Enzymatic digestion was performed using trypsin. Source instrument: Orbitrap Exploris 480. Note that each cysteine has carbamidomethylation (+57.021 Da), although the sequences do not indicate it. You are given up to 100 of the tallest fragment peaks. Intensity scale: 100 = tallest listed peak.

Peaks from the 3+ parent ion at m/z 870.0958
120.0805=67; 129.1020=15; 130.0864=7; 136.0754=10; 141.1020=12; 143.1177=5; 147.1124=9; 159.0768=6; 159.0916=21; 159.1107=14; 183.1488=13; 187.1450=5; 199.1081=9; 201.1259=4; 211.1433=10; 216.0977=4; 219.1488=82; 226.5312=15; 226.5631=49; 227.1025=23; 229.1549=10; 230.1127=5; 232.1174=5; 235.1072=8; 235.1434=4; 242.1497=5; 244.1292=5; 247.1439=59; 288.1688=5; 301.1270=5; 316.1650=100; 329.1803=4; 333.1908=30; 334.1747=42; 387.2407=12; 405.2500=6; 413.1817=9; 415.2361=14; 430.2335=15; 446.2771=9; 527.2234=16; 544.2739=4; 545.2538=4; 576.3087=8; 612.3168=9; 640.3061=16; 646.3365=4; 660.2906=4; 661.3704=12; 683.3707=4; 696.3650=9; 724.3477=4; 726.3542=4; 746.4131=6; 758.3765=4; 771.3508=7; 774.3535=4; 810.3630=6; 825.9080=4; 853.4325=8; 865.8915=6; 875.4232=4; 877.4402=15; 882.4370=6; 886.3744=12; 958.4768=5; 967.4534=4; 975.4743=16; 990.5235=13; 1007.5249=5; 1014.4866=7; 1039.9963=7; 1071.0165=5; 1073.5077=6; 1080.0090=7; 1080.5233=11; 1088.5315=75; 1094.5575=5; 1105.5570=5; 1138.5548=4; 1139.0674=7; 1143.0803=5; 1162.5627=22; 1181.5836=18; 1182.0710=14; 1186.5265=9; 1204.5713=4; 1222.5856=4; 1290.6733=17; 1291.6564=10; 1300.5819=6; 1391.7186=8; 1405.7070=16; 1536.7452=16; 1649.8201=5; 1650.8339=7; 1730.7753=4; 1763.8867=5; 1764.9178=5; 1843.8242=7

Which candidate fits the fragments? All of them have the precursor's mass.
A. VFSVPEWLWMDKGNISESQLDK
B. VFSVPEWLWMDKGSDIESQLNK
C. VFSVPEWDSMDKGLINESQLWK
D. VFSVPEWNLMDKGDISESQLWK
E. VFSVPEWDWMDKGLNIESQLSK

Option D: VFSVPEWNLMDKGDISESQLWK. How many b and y ions match? 10 for A, 10 for B, 13 for C, 21 for D and 9 for E.

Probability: 0.99
Annotated peaks: immonium F 120.0805; y1-H2O 129.1020; y1-NH3 130.0864; y1 147.1124; immonium W 159.0916; int. PE-CO 199.1081; int. IS 201.1259; int. SQ 216.0977; a2 219.1488; int. PE 227.1025; int. FS 235.1072; int. QL 242.1497; int. DK 244.1292; b2 247.1439; b3-H2O 316.1650; int. SQL 329.1803; y2 333.1908; b3 334.1747; int. PEW 413.1817; b4-H2O 415.2361; y3 446.2771; int. PEWN 527.2234; y9-H2O 2+ 544.2739; int. WNLM 545.2538; int. PEWNL 640.3061; y5 661.3704; int. PEWNLM 771.3508; y7 877.4402; y15 2+ 882.4370; y16 2+ 975.4743; y8 990.5235; y17 2+ 1039.9963; b19-NH3 2+ 1073.5077; y18-NH3 2+ 1080.0090; y18 2+ 1088.5315; y9 1105.5570; b20 2+ 1138.5548; y10 1162.5627; y20 2+ 1181.5836; b21-H2O 2+ 1222.5856; y11 1290.6733; b11-H2O 1300.5819; y12 1405.7070; y13 1536.7452; y14 1649.8201; y14 13C 1650.8339; y15 1763.8867